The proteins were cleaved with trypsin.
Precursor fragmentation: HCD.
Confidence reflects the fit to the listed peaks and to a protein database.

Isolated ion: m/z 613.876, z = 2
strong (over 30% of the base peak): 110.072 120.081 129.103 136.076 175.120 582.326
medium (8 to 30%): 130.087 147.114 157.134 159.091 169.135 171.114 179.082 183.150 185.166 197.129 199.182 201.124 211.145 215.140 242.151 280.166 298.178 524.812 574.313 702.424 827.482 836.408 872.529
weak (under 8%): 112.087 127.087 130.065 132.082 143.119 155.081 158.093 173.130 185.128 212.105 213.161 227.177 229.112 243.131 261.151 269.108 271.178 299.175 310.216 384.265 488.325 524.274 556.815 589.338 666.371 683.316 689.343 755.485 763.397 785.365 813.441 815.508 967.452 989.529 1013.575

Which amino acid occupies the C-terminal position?
R, arginine.

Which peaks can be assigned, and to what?
* 175.120 = y1
* 589.338 = y5
* 702.424 = y6
* 815.508 = y7
* 872.529 = y8
* 171.114 = b2
* 242.151 = b3
* 158.093 = y1-NH3
* 143.119 = a2
* 112.087 = immonium R-NH3

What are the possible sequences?
LGALGLLLETAR
Match probability: 99%
Other candidates: none

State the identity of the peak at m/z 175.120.
What appears at m/z 175.120 is y1, namely the last residue (R), charge 1+.

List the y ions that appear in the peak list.
y1, y5, y6, y7 and y8.

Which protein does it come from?
Auxin transport protein BIG (LOC123111546, A0A3B6LKH6), residues 4330 to 4341 (shared; other genes: 4).